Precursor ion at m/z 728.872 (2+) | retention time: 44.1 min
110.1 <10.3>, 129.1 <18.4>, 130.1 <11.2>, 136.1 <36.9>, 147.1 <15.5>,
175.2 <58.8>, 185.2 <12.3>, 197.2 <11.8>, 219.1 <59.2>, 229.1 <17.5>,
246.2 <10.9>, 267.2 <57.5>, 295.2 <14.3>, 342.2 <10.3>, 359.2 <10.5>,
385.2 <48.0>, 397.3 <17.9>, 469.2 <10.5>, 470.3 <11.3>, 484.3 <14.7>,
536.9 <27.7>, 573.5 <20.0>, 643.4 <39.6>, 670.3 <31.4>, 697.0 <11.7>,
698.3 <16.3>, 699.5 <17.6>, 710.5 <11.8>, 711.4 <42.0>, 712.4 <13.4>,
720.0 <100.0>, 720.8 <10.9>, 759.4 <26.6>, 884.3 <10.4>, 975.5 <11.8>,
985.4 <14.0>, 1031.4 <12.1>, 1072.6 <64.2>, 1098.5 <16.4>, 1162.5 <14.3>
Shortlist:
- (ac)-EGRPSEGETLIAR (medium)
Peak labels:
110.1 <10.3> <?>, 129.1 <18.4> <?>, 130.1 <11.2> <?>, 136.1 <36.9> <?>, 147.1 <15.5> <?>,
175.2 <58.8> <y1>, 185.2 <12.3> <?>, 197.2 <11.8> <?>, 219.1 <59.2> <?>, 229.1 <17.5> <b2>,
246.2 <10.9> <y2>, 267.2 <57.5> <?>, 295.2 <14.3> <?>, 342.2 <10.3> <y3-NH3>, 359.2 <10.5> <y3>,
385.2 <48.0> <b3>, 397.3 <17.9> <?>, 469.2 <10.5> <?>, 470.3 <11.3> <?>, 484.3 <14.7> <?>,
536.9 <27.7> <y10 2+>, 573.5 <20.0> <y5>, 643.4 <39.6> <y12 2+>, 670.3 <31.4> <a6>, 697.0 <11.7> <?>,
698.3 <16.3> <b6>, 699.5 <17.6> <?>, 710.5 <11.8> <?>, 711.4 <42.0> <?>, 712.4 <13.4> <?>,
720.0 <100.0> <p-H2O 2+>, 720.8 <10.9> <?>, 759.4 <26.6> <y7>, 884.3 <10.4> <b8>, 975.5 <11.8> <y9>,
985.4 <14.0> <b9>, 1031.4 <12.1> <?>, 1072.6 <64.2> <y10>, 1098.5 <16.4> <b10>, 1162.5 <14.3> <?>

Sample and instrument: The sample was prepared from Salmonella phage SPN3US. Sample details: material: cells; medium: M9CA medium with glucose. Proteolysis was carried out with trypsin. The mass spectrometer used for acquisition was Orbitrap Fusion Lumos. MS2 resolution: low (0.5 m/z tolerance).